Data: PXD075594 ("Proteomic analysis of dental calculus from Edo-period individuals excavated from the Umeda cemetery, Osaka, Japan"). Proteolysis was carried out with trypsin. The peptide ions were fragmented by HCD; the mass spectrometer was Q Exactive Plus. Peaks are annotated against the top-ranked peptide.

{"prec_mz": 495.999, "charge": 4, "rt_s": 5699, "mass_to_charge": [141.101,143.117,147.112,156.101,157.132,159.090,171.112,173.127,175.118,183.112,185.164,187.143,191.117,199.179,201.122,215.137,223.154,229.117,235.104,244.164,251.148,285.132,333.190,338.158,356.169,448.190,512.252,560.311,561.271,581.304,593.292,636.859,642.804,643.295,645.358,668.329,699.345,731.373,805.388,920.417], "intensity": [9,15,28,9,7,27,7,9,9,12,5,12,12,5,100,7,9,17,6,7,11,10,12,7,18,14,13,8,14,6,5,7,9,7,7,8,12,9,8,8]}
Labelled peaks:
147.112  y1
333.190  y2
581.304  y4
668.329  y5
805.388  y6
920.417  y7
642.804  y11^2+
699.345  y12^2+
512.252  y13^3+
561.271  y14^3+
229.117  b2
201.122  a2
143.117  LG-28 internal
171.112  LG internal
223.154  HL-28 internal
251.148  HL internal
285.132  FH internal
356.169  AFH internal
159.090  imm. W
Top candidate: DLAFHLGGHIN[Deamidated]HSTFWK, probability 0.98
Calculated mass: 1979.9642 Da | Residues the ladder does not order: D1-L2, G7-I10, T14-F15